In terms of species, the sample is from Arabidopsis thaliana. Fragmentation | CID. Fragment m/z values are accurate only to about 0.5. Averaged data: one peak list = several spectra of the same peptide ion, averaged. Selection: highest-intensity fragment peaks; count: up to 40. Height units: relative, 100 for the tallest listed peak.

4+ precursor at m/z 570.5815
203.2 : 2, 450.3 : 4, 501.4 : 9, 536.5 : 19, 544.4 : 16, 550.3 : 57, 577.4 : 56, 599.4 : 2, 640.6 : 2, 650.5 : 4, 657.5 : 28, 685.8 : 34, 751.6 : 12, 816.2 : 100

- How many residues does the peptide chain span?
  15 amino acid residues.

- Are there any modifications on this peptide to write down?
  Yes, this peptide has an iTRAQ 8-plex tag on the N-terminus and an iTRAQ 8-plex tag on K15.

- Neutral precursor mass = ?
  A neutral mass of 2278.297 Da follows from (m/z − 1.00728) × 4.

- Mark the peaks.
  y2 550.3
b3 640.6
b7++ 536.5
b9++ 657.5
b10++ 685.8
b11++ 751.6
b12++ 816.2

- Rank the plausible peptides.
  [iTRAQ8plex]-HVVFGQVIEGMEVVK[iTRAQ8plex]
Probability correct: 0.99

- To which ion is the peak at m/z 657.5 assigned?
  m/z: 657.5 | Ion: b9++ | Description: the first 9 residues (HVVFGQVIE), charge 2+

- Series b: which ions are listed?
  b3, b7, b9, b10, b11 and b12.

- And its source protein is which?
  Photosynthetic NDH subunit of lumenal location 5, chloroplastic (PNSL5, Q9ASS6), residues 215 to 229.

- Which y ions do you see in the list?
  y2.